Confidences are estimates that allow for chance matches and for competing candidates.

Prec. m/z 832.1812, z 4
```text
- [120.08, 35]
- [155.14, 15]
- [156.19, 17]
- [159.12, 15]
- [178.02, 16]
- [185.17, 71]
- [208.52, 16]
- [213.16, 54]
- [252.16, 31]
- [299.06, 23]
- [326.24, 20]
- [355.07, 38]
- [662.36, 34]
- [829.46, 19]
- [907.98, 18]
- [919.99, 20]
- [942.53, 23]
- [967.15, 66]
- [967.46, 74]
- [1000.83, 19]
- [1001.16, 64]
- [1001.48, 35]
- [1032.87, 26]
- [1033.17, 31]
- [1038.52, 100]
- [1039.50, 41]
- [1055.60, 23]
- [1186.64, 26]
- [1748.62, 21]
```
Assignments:
942.53,y8
1055.60,y9
1186.64,y10
662.36,y11++
919.99,y16++
967.15,y25+++
1000.83,y26+++
1038.52,y27+++
213.16,b2
326.24,b3
185.17,a2
1001.16,y26+++ isotope
Potential peptides:
1. VILTPEREMEGMTTESVVHMIIESVEIPR (high)
PTMs: none
Elemental formula: C143H241N37O47S3
Precursor mass error: +5.7 ppm
Backbone bonds with an ion: 8 of 28
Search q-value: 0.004
Protein's organism: Cellulophaga lytica

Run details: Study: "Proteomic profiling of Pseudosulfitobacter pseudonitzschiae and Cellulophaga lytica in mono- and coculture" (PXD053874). The study's record names Cellulophaga lytica and Pseudosulfitobacter pseudonitzschiae. Conditions of this sample: material: cells from agar colonies; medium: RMAR agar (1.2% agar). Digestion was done with trypsin. Fragmentation was carried out by HCD, with Orbitrap Exploris 480 as the instrument.